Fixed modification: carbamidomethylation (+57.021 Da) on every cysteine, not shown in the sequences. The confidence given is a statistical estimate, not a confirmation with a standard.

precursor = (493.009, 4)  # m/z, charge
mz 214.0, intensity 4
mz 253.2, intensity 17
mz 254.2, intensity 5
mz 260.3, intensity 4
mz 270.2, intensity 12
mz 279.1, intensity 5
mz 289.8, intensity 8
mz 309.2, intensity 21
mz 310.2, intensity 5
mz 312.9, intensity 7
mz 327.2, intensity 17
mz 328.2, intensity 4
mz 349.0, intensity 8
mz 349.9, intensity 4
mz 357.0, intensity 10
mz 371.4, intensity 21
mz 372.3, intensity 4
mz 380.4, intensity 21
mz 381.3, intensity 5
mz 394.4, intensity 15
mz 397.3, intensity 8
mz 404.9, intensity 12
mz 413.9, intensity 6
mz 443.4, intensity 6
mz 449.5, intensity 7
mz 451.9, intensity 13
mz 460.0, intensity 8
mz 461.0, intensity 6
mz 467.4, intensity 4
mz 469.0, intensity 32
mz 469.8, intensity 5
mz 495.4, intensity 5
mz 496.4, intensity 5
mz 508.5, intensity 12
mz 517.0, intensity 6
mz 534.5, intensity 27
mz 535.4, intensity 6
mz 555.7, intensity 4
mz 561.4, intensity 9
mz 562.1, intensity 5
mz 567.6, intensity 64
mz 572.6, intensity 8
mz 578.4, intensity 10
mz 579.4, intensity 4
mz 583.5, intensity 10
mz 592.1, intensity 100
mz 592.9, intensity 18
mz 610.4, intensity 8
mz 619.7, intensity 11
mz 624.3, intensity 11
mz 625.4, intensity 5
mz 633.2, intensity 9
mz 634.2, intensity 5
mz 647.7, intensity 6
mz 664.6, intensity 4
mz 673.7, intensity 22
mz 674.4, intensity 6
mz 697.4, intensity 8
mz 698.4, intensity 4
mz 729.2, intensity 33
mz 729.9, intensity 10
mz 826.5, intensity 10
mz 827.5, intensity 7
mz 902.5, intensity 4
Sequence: LRPQT[Formyl]YDLQESNVHLK
Probability: 85%
Could also be: something else (15%)
Modifications: formylation on T5
Elemental formula: C86H137N25O28
Calculated monoisotopic mass: 1968.0065 Da
Matched intensity: 56%
Bonds covered: 12 of 15
Source protein: Septin-8 (Septin8, B0BNF1)
Protein positions: 83-98
Measured neutral mass: 1968.007 Da
Residues the ladder does not order: P3-Q4, N12-V13, L15-K16
Fragment matches: b2-NH3 = 253.2, y2 = 260.3, b2 = 270.2, b6++ = 394.4, y3 = 397.3, b7++ = 451.9, y8-H2O++ = 469.0, b4 = 495.4, b8++ = 508.5, y9++ = 534.5, y14+++ = 567.6, y10++ = 592.1, y5 = 610.4, y15+++ = 619.7, b5 = 624.3, b5 13C = 625.4, y11++ = 673.7, y6 = 697.4, y6 13C = 698.4, y12-H2O++ or b12-NH3++ = 729.2, y7 = 826.5, b7 = 902.5

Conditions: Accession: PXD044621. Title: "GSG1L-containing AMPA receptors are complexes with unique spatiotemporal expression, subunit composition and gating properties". Species sampled: Rattus norvegicus. The sample: material: brain membranes; extract: affinity purified protein complexes, in-gel tryptic digest. Digestion of the proteins employed trypsin. Analysis was carried out on LTQ Orbitrap Elite. Fragment tolerance: 0.5 m/z.